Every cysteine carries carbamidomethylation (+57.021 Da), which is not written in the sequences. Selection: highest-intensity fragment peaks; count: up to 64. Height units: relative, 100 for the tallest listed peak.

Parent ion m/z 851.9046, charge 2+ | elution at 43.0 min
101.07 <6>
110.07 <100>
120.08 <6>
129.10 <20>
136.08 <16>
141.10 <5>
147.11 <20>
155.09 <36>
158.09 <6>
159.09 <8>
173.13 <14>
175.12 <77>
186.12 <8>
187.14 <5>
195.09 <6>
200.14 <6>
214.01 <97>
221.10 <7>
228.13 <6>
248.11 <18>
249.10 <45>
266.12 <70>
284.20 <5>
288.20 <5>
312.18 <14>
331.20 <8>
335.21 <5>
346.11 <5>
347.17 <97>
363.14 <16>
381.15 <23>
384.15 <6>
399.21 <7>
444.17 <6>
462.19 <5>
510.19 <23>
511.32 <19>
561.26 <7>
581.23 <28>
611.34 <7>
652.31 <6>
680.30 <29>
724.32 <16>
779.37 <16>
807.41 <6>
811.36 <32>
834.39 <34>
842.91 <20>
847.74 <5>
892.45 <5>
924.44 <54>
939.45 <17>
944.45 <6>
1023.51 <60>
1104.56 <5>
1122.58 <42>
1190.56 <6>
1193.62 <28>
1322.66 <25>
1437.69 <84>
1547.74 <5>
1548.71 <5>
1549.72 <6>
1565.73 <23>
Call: HQDEAVVLSYVN(deam)GDR - 99%
Mods: deamidation on N12; Formula: C72H111N21O27; Calculated mass: 1701.7958 Da; Precursor error: -0.7 ppm; Backbone bonds with an ion: 13 of 14; Protein: Cation-independent mannose-6-phosphate receptor (IGF2R, P11717); Measured neutral mass: 1701.795 Da
Assignments: 101.07 [imm Q]; 110.07 [imm H]; 136.08 [imm Y]; 158.09 [y1-NH3]; 175.12 [y1]; 248.11 [b2-H2O]; 249.10 [b2-NH3]; 266.12 [b2]; 347.17 [y3]; 363.14 [b3-H2O]; 381.15 [b3]; 444.17 [int(QDEA)]; 462.19 [y4]; 510.19 [b4]; 561.26 [y5]; 581.23 [b5]; 652.31 [a6]; 680.30 [b6]; 724.32 [y6]; 779.37 [b7]; 811.36 [y7]; 842.91 [parent-H2O^2+]; 892.45 [b8]; 924.44 [y8]; 1023.51 [y9]; 1122.58 [y10]; 1193.62 [y11]; 1322.66 [y12]; 1437.69 [y13]; 1547.74 [y14-H2O]; 1548.71 [y14-NH3]; 1549.72 [y14-NH3 13C]; 1565.73 [y14]

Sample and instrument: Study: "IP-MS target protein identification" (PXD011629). Monoclonal antibodies were used to immunoprecipitate their target proteins from cell culture extracts, maize or zebrafish tissue lysates. The specific bands, identified by comparison with a negative antibody control on SDS-PAGE and Western blot, were excised and analysed by LC-MS/MS to identify the antigen. Recorded for this sample: material: SDS-PAGE gel band of immunoprecipitate; treatment: immunoprecipitation with monoclonal antibody; extract: antibody pull-down, in-gel digest. Proteolytic enzyme: trypsin. Frag. method: HCD.